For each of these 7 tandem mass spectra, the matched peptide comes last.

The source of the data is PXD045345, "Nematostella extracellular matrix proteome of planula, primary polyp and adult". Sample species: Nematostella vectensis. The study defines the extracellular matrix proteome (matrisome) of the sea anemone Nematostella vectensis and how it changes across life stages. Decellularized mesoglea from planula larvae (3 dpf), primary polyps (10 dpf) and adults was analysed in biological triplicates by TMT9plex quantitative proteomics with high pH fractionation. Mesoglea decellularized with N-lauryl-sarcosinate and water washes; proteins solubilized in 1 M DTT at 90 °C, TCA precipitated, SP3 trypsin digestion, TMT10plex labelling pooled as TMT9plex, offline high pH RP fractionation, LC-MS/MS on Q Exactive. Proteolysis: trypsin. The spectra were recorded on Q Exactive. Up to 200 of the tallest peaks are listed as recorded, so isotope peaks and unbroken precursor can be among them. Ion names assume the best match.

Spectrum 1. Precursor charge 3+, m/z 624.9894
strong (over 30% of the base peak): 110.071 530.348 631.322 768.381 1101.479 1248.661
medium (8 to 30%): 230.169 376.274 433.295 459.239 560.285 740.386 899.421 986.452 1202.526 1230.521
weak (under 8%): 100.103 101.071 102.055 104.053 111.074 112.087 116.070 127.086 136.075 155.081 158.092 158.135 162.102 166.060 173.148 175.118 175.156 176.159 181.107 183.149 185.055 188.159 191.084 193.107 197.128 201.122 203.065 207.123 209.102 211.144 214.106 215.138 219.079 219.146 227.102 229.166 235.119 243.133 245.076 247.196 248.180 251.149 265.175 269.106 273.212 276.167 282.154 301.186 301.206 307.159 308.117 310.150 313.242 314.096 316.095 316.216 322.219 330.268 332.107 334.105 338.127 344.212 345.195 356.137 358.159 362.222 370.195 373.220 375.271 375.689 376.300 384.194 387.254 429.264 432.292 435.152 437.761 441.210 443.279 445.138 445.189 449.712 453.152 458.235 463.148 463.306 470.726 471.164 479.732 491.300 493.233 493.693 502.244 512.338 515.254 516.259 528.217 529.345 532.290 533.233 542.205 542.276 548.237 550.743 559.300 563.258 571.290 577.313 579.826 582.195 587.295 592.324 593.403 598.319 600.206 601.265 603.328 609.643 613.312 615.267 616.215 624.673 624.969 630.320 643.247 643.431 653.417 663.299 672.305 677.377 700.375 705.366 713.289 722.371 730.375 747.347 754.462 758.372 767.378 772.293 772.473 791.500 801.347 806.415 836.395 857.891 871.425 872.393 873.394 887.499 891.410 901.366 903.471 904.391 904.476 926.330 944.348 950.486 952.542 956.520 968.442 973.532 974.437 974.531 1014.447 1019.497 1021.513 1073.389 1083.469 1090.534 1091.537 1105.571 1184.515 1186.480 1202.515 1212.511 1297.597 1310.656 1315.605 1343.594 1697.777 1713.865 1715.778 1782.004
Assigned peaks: [(376.274, "y1 +K[+229.1629]"), (433.295, "y2 +G"), (530.348, "y3 +P"), (643.431, "y4 +L"), (322.219, "y4²⁺"), (772.473, "y5 +E"), (887.499, "y6 +D"), (974.531, "y7 +S"), (1105.571, "y8 +M"), (344.212, "b1 +[+229.1629]-N"), (459.239, "b2 +D"), (560.285, "b3 +T"), (631.322, "b4 +A"), (768.381, "b5 +H"), (899.421, "b6 +M"), (986.452, "b7 +S"), (1101.479, "b8 +D"), (1230.521, "b9 +E"), (1343.594, "b10 +L"), (672.305, "b10²⁺"), (512.338, "y3-H2O"), (754.462, "y5-H2O"), (956.520, "y7-H2O"), (542.276, "b3-H2O"), (613.312, "b4-H2O"), (375.689, "b5-H2O²⁺"), (441.210, "b6-H2O²⁺"), (968.442, "b7-H2O"), (1083.469, "b8-H2O"), (1212.511, "b9-H2O"), (663.299, "b10-H2O²⁺"), (316.216, "a1"), (532.290, "a3"), (603.328, "a4"), (740.386, "a5"), (871.425, "a6"), (1202.526, "a9"), (1315.605, "a10"), (127.086, "PG-CO internal"), (155.081, "PG internal"), (181.107, "AH-CO internal"), (183.149, "LP-CO internal"), (185.055, "SD-H2O internal"), (191.084, "MS-CO internal"), (203.065, "SD internal"), (209.102, "AH internal"), (211.144, "LP internal"), (215.138, "EL-CO internal"), (219.079, "MS internal"), (243.133, "EL internal"), (245.076, "DE internal"), (269.106, "HM internal"), (310.150, "TAH internal"), (314.096, "SDE-H2O internal"), (316.095, "MSD-H2O internal"), (332.107, "SDE internal"), (334.105, "MSD internal"), (338.127, "HMS-H2O internal"), (356.137, "HMS internal"), (358.159, "DEL internal"), (445.189, "SDEL internal"), (463.148, "MSDE internal"), (471.164, "HMSD internal"), (102.055, "imm(E)"), (104.053, "imm(M)"), (110.071, "imm(H)"), (230.169, "intact tag"), (111.074, "imm(H) M+1")]
Best match: [+229.1629]-NDTAHMSDELPGK[+229.1629]
Confidence in the match: very high
Monoisotopic mass: 1871.9453 Da
Precursor mass error: +0.6 ppm
Bonds covered: 12 of 12

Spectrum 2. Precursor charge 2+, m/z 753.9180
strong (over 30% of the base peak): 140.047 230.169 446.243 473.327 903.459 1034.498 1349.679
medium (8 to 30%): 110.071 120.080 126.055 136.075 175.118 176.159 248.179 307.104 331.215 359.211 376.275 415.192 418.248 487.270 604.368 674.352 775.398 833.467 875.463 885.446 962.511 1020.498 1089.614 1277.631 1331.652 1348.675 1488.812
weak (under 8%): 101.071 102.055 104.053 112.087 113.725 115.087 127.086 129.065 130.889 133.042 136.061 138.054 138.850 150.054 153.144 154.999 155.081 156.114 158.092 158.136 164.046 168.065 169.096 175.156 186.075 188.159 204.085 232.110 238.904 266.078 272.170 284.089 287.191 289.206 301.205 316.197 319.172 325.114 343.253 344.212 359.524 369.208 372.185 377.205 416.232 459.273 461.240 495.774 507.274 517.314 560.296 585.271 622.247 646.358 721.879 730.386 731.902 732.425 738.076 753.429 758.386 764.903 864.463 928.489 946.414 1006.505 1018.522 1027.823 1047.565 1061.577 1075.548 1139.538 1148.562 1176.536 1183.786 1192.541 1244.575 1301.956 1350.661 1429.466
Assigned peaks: [(376.275, "y1 +K[+229.1629]"), (473.327, "y2 +P"), (604.368, "y3 +M"), (732.425, "y4 +Q"), (833.467, "y5 +T"), (962.511, "y6 +E"), (1061.577, "y7 +V"), (446.243, "b2 +[+229.1629]-SE"), (674.352, "b4 +VE"), (775.398, "b5 +T"), (903.459, "b6 +Q"), (1034.498, "b7 +M"), (885.446, "b6-H2O"), (289.206, "a1"), (418.248, "a2"), (517.314, "a3"), (646.358, "a4"), (875.463, "a6"), (1006.505, "a7"), (101.071, "imm(Q)"), (102.055, "imm(E)"), (104.053, "imm(M)"), (230.169, "intact tag")]
Best match: [+229.1629]-SEVETQMPK[+229.1629]
Confidence in the match: very high
Monoisotopic mass: 1505.8165 Da
Precursor mass error: +3.3 ppm
Bonds covered: 7 of 8

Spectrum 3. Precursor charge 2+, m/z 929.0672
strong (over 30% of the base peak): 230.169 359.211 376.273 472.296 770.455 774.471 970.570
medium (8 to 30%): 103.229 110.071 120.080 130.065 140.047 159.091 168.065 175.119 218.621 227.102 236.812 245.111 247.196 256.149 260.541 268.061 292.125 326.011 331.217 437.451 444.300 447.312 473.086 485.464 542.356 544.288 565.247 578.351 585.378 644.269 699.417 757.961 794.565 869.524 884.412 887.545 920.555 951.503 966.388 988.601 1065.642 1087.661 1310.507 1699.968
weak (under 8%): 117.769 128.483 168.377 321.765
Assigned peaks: [(376.273, "y1 +K[+229.1629]"), (447.312, "y2 +A"), (578.351, "y3 +M"), (774.471, "y5 +PV"), (887.545, "y6 +I"), (988.601, "y7 +T"), (1087.661, "y8 +V"), (359.211, "b1 +[+229.1629]-E"), (472.296, "b2 +I"), (585.378, "b3 +I"), (699.417, "b4 +N"), (770.455, "b5 +A"), (869.524, "b6 +V"), (970.570, "b7 +T"), (1065.642, "b8-H2O"), (331.217, "a1"), (444.300, "a2"), (920.555, "parent-NH3²⁺"), (230.169, "intact tag")]
Best match: [+229.1629]-EIINAVTIPVMAK[+229.1629]
Confidence in the match: very high
Monoisotopic mass: 1856.1211 Da
Precursor mass error: -0.7 ppm
Bonds covered: 11 of 12

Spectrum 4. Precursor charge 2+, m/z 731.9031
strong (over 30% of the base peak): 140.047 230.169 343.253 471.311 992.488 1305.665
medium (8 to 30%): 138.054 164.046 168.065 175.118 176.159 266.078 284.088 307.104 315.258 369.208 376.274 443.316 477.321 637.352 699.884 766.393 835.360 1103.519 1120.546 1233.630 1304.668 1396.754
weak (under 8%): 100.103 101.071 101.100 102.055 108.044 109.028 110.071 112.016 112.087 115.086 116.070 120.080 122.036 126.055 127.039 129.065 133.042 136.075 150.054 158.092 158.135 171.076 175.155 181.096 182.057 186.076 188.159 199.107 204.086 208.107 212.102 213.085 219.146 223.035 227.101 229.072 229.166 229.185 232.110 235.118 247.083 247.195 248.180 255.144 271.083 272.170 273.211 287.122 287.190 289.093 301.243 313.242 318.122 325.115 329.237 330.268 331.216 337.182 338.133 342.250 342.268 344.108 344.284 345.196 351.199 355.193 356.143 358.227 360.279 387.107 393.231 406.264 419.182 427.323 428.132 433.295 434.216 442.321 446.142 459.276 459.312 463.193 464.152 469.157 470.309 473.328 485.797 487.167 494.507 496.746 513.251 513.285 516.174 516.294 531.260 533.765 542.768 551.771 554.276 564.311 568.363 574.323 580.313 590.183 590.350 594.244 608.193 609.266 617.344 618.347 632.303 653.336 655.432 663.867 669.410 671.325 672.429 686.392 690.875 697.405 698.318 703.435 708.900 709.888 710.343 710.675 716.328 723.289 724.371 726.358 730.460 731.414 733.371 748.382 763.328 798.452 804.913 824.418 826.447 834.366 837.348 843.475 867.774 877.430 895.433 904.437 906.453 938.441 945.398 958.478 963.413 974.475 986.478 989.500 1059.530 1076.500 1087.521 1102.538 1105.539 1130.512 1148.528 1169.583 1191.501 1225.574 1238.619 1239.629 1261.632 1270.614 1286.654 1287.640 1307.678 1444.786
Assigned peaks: [(376.274, "y1 +K[+229.1629]"), (477.321, "y2 +T"), (637.352, "y3 +C[+57.0215]"), (766.393, "y4 +E"), (895.433, "y5 +E"), (992.488, "y6 +P"), (496.746, "y6²⁺"), (1120.546, "y7 +Q"), (343.253, "b1 +[+229.1629]-L"), (471.311, "b2 +Q"), (568.363, "b3 +P"), (697.405, "b4 +E"), (826.447, "b5 +E"), (986.478, "b6 +C[+57.0215]"), (1087.521, "b7 +T"), (459.312, "y2-H2O"), (748.382, "y4-H2O"), (877.430, "y5-H2O"), (974.475, "y6-H2O"), (1102.538, "y7-H2O"), (1103.519, "y7-NH3"), (551.771, "y7-H2O²⁺"), (315.258, "a1"), (443.316, "a2"), (669.410, "a4"), (798.452, "a5"), (958.478, "a6"), (1059.530, "a7"), (338.133, "PEE-H2O internal"), (356.143, "PEE internal"), (516.174, "PEEC[+57.0215] internal"), (101.071, "imm(Q)"), (102.055, "imm(E)"), (133.042, "imm(C(cam))"), (230.169, "intact tag")]
Best match: [+229.1629]-LQPEEC[+57.0215]TK[+229.1629]
Confidence in the match: very high
Monoisotopic mass: 1461.7903 Da
Precursor mass error: +0.9 ppm
Bonds covered: 7 of 7

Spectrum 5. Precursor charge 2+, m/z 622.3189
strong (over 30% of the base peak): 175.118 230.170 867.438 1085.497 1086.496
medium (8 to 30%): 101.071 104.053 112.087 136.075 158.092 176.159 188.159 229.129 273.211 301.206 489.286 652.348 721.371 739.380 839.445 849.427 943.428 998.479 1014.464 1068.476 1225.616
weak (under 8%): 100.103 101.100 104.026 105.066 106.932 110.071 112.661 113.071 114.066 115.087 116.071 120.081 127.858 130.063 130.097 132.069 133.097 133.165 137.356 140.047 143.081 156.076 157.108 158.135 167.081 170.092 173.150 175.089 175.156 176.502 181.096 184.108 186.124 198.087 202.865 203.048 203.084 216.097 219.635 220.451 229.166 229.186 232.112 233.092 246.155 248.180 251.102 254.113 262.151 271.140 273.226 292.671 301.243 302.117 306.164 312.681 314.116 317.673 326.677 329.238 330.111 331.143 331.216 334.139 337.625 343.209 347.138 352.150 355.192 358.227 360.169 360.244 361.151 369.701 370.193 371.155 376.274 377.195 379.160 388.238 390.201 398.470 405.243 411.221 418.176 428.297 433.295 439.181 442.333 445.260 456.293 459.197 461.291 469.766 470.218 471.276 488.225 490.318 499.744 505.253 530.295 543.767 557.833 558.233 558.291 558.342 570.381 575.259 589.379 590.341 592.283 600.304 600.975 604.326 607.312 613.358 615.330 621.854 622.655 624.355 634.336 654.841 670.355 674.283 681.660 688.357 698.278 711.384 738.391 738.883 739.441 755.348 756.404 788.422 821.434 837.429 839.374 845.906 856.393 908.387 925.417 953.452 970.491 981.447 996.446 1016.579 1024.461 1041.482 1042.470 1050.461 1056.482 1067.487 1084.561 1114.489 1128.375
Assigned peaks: [(175.118, "y1 +R"), (246.155, "y2 +A"), (377.195, "y3 +M"), (505.253, "y4 +Q"), (592.283, "y5 +S"), (755.348, "y6 +Y"), (856.393, "y7 +T"), (943.428, "y8 +S"), (301.206, "b1 +[+229.1629]-A"), (388.238, "b2 +S"), (489.286, "b3 +T"), (652.348, "b4 +Y"), (739.380, "b5 +S"), (867.438, "b6 +Q"), (998.479, "b7 +M"), (157.108, "y1-H2O"), (158.092, "y1-NH3"), (229.129, "y2-NH3"), (360.169, "y3-NH3"), (488.225, "y4-NH3"), (575.259, "y5-NH3"), (839.374, "y7-NH3"), (925.417, "y8-H2O"), (471.276, "b3-H2O"), (634.336, "b4-H2O"), (721.371, "b5-H2O"), (849.427, "b6-H2O"), (981.447, "b7-NH3"), (273.211, "a1"), (360.244, "a2"), (461.291, "a3"), (624.355, "a4"), (711.384, "a5"), (839.445, "a6"), (175.089, "MA-CO internal"), (198.087, "SQ-H2O internal"), (203.084, "MA internal"), (216.097, "SQ internal"), (233.092, "YS-H2O internal"), (251.102, "YS internal"), (331.143, "QMA internal"), (334.139, "STY-H2O internal"), (347.138, "SQM internal"), (352.150, "STY internal"), (361.151, "YSQ-H2O internal"), (379.160, "YSQ internal"), (418.176, "SQMA internal"), (439.181, "STYS internal"), (101.071, "imm(Q)"), (104.053, "imm(M)"), (112.087, "imm(R-NH3)"), (136.075, "imm(Y)"), (230.170, "intact tag")]
Best match: [+229.1629]-ASTYSQMAR
Confidence in the match: very high
Monoisotopic mass: 1242.6230 Da
Precursor mass error: +0.2 ppm
Bonds covered: 8 of 8

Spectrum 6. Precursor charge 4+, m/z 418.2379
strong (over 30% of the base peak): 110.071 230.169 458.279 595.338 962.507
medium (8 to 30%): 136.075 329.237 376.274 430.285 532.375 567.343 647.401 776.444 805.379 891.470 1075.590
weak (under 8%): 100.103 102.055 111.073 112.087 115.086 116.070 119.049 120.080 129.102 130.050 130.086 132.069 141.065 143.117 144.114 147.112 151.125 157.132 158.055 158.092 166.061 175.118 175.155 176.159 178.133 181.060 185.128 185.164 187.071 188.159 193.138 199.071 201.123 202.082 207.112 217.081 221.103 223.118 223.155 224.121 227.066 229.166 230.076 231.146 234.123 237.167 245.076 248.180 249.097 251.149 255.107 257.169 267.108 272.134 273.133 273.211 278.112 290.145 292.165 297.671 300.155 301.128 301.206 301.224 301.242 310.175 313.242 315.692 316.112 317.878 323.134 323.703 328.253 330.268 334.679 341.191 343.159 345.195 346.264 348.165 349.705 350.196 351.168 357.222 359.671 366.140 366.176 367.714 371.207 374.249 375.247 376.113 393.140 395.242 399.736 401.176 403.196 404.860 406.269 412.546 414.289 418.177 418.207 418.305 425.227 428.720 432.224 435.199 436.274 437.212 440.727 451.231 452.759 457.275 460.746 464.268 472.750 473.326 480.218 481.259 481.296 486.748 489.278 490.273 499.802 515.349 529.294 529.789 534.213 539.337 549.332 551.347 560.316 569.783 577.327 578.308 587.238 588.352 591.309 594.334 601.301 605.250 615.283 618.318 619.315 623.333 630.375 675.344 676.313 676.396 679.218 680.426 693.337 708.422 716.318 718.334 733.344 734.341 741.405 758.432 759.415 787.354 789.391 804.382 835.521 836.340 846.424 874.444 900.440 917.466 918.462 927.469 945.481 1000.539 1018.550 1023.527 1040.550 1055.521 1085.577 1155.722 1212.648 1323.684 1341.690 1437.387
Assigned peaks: [(376.274, "y1 +K[+229.1629]"), (532.375, "y2 +R"), (647.401, "y3 +D"), (776.444, "y4 +E"), (891.470, "y5 +D"), (962.507, "y6 +A"), (1075.590, "y7 +L"), (1212.648, "y8 +H"), (1341.690, "y9 +E"), (329.237, "b1 +[+229.1629]-V"), (458.279, "b2 +E"), (595.338, "b3 +H"), (708.422, "b4 +L"), (1023.527, "b7 +ADE"), (569.783, "b8²⁺ +D"), (432.224, "b9³⁺ +R"), (515.349, "y2-NH3"), (630.375, "y3-NH3"), (315.692, "y3-NH3²⁺"), (758.432, "y4-H2O"), (759.415, "y4-NH3"), (874.444, "y5-NH3"), (945.481, "y6-NH3"), (472.750, "y6-H2O²⁺"), (529.294, "y7-H2O²⁺"), (529.789, "y7-NH3²⁺"), (1323.684, "y9-H2O"), (577.327, "b3-H2O"), (301.242, "a1"), (430.285, "a2"), (567.343, "a3"), (680.426, "a4"), (157.132, "LA-CO internal"), (185.128, "LA internal"), (187.071, "AD internal"), (217.081, "DE-CO internal"), (223.155, "HL-CO internal"), (227.066, "DE-H2O internal"), (245.076, "DE internal"), (249.097, "EH-H2O internal"), (251.149, "HL internal"), (267.108, "EH internal"), (272.134, "DR internal"), (300.155, "LAD internal"), (316.112, "ADE internal"), (401.176, "EDR internal"), (437.212, "HLAD internal"), (451.231, "EHLA internal"), (102.055, "imm(E)"), (110.071, "imm(H)"), (112.087, "imm(R-NH3)"), (230.169, "intact tag"), (111.073, "imm(H) M+1")]
Best match: [+229.1629]-VEHLADEDRK[+229.1629]
Confidence in the match: very high
Monoisotopic mass: 1668.9201 Da
Precursor mass error: +1.4 ppm
Bonds covered: 9 of 9

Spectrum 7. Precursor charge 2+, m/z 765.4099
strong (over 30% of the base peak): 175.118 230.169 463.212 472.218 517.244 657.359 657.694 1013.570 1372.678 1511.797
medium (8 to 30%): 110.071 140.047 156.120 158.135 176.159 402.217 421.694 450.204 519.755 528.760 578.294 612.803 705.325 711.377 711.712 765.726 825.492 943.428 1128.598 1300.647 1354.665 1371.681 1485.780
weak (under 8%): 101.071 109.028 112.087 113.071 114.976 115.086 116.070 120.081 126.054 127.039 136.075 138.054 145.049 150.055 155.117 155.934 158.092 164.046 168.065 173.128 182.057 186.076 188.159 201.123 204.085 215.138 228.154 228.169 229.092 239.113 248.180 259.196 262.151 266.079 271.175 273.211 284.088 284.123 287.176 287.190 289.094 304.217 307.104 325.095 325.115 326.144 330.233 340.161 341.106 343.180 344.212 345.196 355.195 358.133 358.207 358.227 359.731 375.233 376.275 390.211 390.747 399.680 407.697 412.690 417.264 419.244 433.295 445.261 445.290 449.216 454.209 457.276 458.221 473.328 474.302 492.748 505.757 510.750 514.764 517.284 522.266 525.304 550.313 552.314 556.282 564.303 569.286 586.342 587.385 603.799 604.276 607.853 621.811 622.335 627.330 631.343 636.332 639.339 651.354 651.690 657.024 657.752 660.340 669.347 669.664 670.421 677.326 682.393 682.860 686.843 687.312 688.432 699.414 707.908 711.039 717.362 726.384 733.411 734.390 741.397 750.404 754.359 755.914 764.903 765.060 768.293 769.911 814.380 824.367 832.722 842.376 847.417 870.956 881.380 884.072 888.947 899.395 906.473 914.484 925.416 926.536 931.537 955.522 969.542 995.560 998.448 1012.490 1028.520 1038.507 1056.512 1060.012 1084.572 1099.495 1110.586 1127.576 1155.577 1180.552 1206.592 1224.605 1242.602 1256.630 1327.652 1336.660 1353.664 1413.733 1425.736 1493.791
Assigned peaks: [(175.118, "y1 +R"), (375.233, "y3 +SL"), (474.302, "y4 +V"), (587.385, "y5 +I"), (688.432, "y6 +T"), (825.492, "y7 +H"), (926.536, "y8 +T"), (1013.570, "y9 +S"), (1128.598, "y10 +D"), (287.190, "b1 +[+229.1629]-G"), (402.217, "b2 +D"), (517.244, "b3 +D"), (604.276, "b4 +S"), (705.325, "b5 +T"), (842.376, "b6 +H"), (421.694, "b6²⁺"), (943.428, "b7 +T"), (472.218, "b7²⁺"), (1056.512, "b8 +I"), (528.760, "b8²⁺"), (1155.577, "b9 +V"), (578.294, "b9²⁺"), (1242.602, "b10 +S"), (621.811, "b10²⁺"), (158.092, "y1-NH3"), (271.175, "y2-NH3"), (358.207, "y3-NH3"), (457.276, "y4-NH3"), (670.421, "y6-H2O"), (995.560, "y9-H2O"), (1110.586, "y10-H2O"), (687.312, "b5-H2O"), (824.367, "b6-H2O"), (412.690, "b6-H2O²⁺"), (925.416, "b7-H2O"), (463.212, "b7-H2O²⁺"), (1038.507, "b8-H2O"), (519.755, "b8-H2O²⁺"), (569.286, "b9-H2O²⁺"), (1224.605, "b10-H2O"), (612.803, "b10-H2O²⁺"), (669.347, "b11-H2O²⁺"), (259.196, "a1"), (677.326, "a5"), (1028.520, "a8"), (173.128, "SL-CO internal"), (201.123, "SL internal"), (215.138, "TI internal"), (239.113, "TH internal"), (326.144, "STH internal"), (340.161, "THT internal"), (110.071, "imm(H)"), (112.087, "imm(R-NH3)"), (230.169, "intact tag")]
Best match: [+229.1629]-GDDSTHTIVSLR
Confidence in the match: very high
Monoisotopic mass: 1528.8048 Da
Precursor mass error: +0.3 ppm
Bonds covered: 11 of 11